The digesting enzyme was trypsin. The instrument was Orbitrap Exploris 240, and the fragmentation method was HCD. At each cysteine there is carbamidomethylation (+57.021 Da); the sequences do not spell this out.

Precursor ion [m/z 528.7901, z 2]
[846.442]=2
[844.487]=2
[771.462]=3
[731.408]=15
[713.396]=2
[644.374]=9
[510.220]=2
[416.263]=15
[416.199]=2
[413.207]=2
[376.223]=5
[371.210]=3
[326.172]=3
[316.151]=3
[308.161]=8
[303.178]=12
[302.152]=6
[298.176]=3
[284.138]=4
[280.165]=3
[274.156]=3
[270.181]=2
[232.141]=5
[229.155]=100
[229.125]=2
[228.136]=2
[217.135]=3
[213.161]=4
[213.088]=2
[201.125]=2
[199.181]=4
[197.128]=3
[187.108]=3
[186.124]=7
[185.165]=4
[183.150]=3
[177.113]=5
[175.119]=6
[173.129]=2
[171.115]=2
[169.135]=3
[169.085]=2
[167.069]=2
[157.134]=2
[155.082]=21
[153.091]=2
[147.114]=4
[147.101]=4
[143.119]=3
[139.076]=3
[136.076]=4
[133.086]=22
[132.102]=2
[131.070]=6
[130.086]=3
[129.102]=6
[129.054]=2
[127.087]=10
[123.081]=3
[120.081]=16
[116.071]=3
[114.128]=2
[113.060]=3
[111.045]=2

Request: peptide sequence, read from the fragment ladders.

The precursor's neutral mass is 1055.566 Da, given m/z 528.7901 and charge 2+.

y-ion series, C-terminus onward, starting at 19.018 (water plus a proton):
y1 175.119: +156.101 = R
y2 232.141: +57.022 = G
y3 303.178: +71.037 = A
y4 416.263: +113.085 = L/I
y6 644.374: +228.111 = a gap that could be D + L/I, or E + V, or M + P
y7 731.408: +87.034 = S
y8 844.487: +113.079 = L/I
Step from the last y ion to MH+: 212.09 = a gap that could be D + P

From a start of one proton (1.007), the b ions read from the N-terminal end:
b2 213.088: +212.081 = a gap that could be D + P
b3 326.172: +113.084 = L/I
b4 413.207: +87.035 = S

That gives [212.081]LS[228.111]LAGR; these steps do not settle the rest. L = Leu or Ile.

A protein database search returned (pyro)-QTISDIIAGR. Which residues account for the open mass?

212.081: (pyro)-QT, 212.080 by calculation
228.111: DI, 228.111 by calculation
Total: 1055.561 Da calculated, 1055.566 Da from the precursor.

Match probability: 99%
Peak annotations:
731.408  y7
416.263  y4
303.178  y3
644.374  y6
308.161  b3-H2O
175.119  y1
232.141  y2
298.176  a3
326.172  b3
316.151  internal ISD
213.088  b2
510.220  b5-H2O
413.207  b4
844.487  y8
713.396  y7-H2O